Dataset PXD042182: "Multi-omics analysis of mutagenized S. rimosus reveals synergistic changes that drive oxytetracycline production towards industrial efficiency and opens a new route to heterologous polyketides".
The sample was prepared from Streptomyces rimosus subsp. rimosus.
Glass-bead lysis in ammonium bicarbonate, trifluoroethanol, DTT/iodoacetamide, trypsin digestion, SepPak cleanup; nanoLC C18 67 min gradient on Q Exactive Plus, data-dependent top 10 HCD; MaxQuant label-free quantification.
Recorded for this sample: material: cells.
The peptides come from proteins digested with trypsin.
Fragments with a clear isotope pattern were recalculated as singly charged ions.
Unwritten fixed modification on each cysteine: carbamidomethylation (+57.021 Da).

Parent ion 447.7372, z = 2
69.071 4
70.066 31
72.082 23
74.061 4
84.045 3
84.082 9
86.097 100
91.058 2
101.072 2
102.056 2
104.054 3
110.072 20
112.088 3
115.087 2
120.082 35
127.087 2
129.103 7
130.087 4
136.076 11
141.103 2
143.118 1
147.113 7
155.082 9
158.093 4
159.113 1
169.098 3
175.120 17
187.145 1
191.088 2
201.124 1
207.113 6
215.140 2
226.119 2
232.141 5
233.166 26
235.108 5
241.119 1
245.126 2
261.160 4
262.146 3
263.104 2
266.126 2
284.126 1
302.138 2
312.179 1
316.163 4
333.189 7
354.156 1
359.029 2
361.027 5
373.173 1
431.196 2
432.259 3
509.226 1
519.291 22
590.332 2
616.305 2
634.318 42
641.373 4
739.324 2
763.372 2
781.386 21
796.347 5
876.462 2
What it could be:
* IFDSVASR	0.99
Mods: none
Molecular formula: C39H63N11O13
Theoretical neutral mass: 893.4607 Da
Bonds covered: 6 of 7
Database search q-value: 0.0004
Taxon: Streptomyces rimosus
Measured neutral mass: 893.460 Da
Ions assigned:
- imm(L/I), 86.097
- y6, 634.318
- imm(F), 120.082
- a2, 233.166
- imm(V), 72.082
- y5, 519.291
- y7, 781.386
- y1, 175.120
- y3, 333.189
- internal-FD-28, 235.108
- y3-17, 316.163
- b2, 261.160
- y1-17, 158.093
- imm(R-17), 112.088
- y4, 432.259
- y2-17, 245.126
- y6-18, 616.305
- y7-18, 763.372
- internal-DSV, 302.138
- internal-FD, 263.104
- internal-DSV-18, 284.126
- internal-DSVA, 373.173